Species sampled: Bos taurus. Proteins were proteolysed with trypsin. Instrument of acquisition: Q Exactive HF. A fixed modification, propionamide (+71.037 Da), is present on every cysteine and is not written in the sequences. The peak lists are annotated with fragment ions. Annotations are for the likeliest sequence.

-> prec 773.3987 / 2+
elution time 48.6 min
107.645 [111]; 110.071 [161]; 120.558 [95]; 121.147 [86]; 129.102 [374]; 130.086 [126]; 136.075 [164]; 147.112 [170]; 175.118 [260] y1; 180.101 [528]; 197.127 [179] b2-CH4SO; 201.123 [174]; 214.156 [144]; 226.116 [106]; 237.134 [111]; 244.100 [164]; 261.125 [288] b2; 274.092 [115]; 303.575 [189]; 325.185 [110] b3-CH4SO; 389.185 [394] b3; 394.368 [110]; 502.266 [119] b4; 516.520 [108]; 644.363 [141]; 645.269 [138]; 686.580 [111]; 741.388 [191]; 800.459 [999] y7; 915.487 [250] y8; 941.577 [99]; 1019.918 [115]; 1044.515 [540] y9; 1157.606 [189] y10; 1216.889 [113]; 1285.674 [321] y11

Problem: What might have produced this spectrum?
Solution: LM(ox)QIEDPTLLNSR - 99%

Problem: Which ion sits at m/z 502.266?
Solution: The m/z 502.266 peak is b4, meaning the first 4 residues (LMQI), charge 1+.

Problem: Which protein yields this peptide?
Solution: Patatin like phospholipase domain containing 6 (PNPLA6, F1MJZ8), residues 514 to 526.

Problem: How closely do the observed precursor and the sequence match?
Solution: The calculated value is m/z 773.4007, and the resulting error is -2.6 ppm.